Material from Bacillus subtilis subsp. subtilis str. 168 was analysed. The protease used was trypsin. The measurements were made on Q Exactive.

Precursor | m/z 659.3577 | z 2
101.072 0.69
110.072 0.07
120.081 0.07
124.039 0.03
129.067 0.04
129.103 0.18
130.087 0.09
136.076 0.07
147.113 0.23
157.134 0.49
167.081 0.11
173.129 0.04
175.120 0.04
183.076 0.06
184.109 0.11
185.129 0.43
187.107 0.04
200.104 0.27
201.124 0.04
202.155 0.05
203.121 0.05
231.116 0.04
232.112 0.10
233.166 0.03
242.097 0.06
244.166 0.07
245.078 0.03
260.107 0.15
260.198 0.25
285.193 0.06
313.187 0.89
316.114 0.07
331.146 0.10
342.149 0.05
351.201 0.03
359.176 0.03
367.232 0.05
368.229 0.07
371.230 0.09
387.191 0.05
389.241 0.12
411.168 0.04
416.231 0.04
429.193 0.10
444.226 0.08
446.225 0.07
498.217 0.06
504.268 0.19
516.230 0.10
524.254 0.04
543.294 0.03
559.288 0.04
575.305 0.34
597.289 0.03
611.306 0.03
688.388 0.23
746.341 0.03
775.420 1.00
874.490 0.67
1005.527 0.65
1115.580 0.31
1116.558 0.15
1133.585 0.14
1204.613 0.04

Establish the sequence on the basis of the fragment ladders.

Converting the precursor at m/z 659.3577 (2+) to neutral mass gives 1316.701 Da.

Stepping through the y ions from the C-terminus, beginning from water plus a proton (19.018):
y1 147.113: +128.095 = K
y2 260.198: +113.085 = L/I
y3 389.241: +129.043 = E
y4 504.268: +115.027 = D
y5 575.305: +71.037 = A
y6 688.388: +113.083 = L/I
y7 775.420: +87.032 = S
y8 874.490: +99.070 = V
y9 1005.527: +131.037 = M
y10 1133.585: +128.058 = Q
y11 1204.613: +71.028 = A
Whole peptide (MH+) minus the last y ion: 113.10 = L/I

Beginning at a proton (1.007), read the b ions from the N-terminus:
b2 185.129: +184.122 = maybe A + L/I; order not shown
b3 313.187: +128.058 = Q
b4 444.226: +131.039 = M
b5 543.294: +99.068 = V

LAQMVSLADEIK, calculated mass 1316.701 Da, is the peptide that was matched. Note that the steps do not separate L from I.

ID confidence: very strong, 99%
Explained peaks: immonium Q (101.07), y1-H2O (129.10), y1-NH3 (130.09), y1 (147.11), a2 (157.13), int. SL-CO (173.13), b2 (185.13), int. VS (187.11), int. AQ (200.10), int. SL (201.12), int. MV-CO (203.12), int. MV (231.12), int. QM-CO (232.11), int. DE (245.08), int. QM (260.11), y2 (260.20), a3 (285.19), b3 (313.19), int. ADE (316.11), int. AQM (331.15), int. QMV (359.18), y3-H2O (371.23), int. SLAD (387.19), y3 (389.24), a4 (416.23), b4 (444.23), y4 (504.27), b5 (543.29), y5 (575.31), y6 (688.39), y7 (775.42), y8 (874.49), y9 (1005.53), y10-H2O (1115.58), y10-NH3 (1116.56), y10 (1133.59), y11 (1204.61)